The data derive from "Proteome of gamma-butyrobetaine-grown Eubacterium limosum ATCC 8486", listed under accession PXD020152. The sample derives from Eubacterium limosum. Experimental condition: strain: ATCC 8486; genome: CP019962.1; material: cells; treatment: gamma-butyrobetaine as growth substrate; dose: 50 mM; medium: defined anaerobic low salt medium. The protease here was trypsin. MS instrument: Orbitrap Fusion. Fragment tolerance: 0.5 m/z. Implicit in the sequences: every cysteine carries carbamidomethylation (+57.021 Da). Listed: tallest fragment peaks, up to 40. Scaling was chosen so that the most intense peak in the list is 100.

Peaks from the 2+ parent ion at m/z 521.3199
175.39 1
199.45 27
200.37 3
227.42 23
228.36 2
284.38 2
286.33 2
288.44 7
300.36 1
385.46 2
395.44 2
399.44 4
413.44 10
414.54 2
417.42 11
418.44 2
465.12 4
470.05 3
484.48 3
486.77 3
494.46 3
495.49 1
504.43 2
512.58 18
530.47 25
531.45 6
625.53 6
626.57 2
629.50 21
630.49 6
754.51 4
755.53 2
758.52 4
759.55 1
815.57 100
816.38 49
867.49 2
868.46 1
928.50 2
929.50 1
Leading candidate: LIGEVIELR [99%]
Modified residues: none | Precursor error: +2.2 ppm | Share of listed intensity explained: 89% | Backbone bonds with an ion: 8 of 8 | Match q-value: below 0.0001 | Observed mass: 1040.625 Da
Peak identities: a2 at 199.45, b2 at 227.42, b3 at 284.38, y2 at 288.44, b4 at 413.44, b4 isotope at 414.54, y3 at 417.42, y3 isotope at 418.44, y8++ at 465.12, a5 at 484.48, b5-H2O at 494.46, b5-H2O isotope at 495.49, y4 at 530.47, y4 isotope at 531.45, b6 at 625.53, b6 isotope at 626.57, y5 at 629.50, y5 isotope at 630.49, b7 at 754.51, b7 isotope at 755.53, y6 at 758.52, y6 isotope at 759.55, y7 at 815.57, y7 isotope at 816.38, b8 at 867.49, b8 isotope at 868.46, y8 at 928.50, y8 isotope at 929.50